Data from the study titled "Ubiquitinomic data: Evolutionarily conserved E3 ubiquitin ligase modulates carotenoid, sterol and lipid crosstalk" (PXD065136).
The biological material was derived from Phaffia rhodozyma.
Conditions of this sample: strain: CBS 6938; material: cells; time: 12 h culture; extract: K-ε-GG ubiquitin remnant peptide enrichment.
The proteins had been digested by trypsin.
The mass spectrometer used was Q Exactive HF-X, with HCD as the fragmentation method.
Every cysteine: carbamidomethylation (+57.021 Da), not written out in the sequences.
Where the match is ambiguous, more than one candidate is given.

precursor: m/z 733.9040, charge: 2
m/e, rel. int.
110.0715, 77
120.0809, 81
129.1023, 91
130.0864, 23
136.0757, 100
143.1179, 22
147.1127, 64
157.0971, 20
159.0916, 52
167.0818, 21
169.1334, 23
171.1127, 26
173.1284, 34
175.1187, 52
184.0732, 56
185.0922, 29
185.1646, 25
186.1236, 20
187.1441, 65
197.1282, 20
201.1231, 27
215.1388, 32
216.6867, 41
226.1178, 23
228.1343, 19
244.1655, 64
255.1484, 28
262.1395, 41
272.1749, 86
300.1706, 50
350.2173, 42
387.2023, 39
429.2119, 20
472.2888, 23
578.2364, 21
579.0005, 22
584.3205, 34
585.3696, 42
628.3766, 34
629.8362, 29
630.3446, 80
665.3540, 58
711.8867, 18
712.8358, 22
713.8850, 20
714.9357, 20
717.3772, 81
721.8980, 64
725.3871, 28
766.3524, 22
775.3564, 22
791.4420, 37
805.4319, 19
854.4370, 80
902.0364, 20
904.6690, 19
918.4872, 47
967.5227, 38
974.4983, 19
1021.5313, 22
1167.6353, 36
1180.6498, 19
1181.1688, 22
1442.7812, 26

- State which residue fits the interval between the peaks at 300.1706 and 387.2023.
  The spacing comes out at 87.0317. That corresponds to serine (S), residue mass 87.0320.

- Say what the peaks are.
  imm. H 110.07, y1-18 129.10, y1-17 130.09, y1 147.11, imm. W 159.09, y2 262.14, a2 272.17, b2 300.17, b3 387.20, y11(2+) 584.32, y6 630.34, y7 717.38, precursor-17(2+) 725.39, y8 854.44, y9 967.52, y11 1167.64

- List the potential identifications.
  WLSLLHSPSALDK
Reliability: 0.99
Close rivals: none